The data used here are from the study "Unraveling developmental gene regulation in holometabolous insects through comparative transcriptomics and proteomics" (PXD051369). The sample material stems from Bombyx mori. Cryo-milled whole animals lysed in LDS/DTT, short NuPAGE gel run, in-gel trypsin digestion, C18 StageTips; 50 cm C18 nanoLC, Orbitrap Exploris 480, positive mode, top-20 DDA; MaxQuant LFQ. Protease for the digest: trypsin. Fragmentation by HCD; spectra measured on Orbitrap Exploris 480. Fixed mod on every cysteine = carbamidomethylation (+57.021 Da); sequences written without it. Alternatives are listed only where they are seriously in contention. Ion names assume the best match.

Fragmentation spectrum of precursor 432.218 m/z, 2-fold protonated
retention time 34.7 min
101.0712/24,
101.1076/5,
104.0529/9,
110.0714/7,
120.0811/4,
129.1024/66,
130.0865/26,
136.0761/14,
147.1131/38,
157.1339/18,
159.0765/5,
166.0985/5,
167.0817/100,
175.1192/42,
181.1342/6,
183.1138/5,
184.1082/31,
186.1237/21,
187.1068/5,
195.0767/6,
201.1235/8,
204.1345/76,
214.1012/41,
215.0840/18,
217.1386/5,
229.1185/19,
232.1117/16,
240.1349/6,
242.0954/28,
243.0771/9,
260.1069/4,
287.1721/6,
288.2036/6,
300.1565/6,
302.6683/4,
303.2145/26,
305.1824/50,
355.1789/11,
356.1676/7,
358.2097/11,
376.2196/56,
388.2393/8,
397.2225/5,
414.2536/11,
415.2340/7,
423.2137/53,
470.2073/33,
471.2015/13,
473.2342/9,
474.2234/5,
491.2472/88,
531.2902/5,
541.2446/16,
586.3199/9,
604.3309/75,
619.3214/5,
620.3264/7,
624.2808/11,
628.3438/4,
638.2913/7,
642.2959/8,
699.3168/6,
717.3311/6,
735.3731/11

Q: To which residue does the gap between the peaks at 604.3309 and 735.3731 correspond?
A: The gap equals 131.0422 and corresponds to methionine (M), which has a residue mass of 131.0405.

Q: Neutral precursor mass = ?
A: 862.421 Da, the result of (m/z minus 1.00728) times 2.

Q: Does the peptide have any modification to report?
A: No.

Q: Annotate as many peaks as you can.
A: y5 at 491.2472; y2 at 204.1345; y6 at 604.3309; y1-18 at 129.1024; y4 at 376.2196; p-18^2 at 423.2137; y3 at 305.1824; y1 at 147.1131; b4-18 at 470.2073; b2-18 at 242.0954; y1-17 at 130.0865; a1 at 101.0712; y2-18 at 186.1237; int. LD at 229.1185; a2 at 232.1117; b5-18 at 541.2446; y7 at 735.3731; b3-18 at 355.1789; y4-18 at 358.2097; y5-18 at 473.2342; y6-18 at 586.3199; imm(M) at 104.0529; b2-17 at 243.0771; int. LD-28 at 201.1235; b6-18 at 642.2959; b3-17 at 356.1676; y3-18 at 287.1721; int. LDA at 300.1565; b7 at 717.3311; b7-18 at 699.3168; imm(K) at 101.1076; int. TG at 159.0765; y5-17 at 474.2234; y2-17 at 187.1068; y6^2 at 302.6683; b2 at 260.1069

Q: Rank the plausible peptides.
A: QMLDATGK
Chance of being right: 99%
Also possible: none

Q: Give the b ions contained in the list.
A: b2 and b7.

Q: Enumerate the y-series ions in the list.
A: y1, y2, y3, y4, y5, y6 and y7.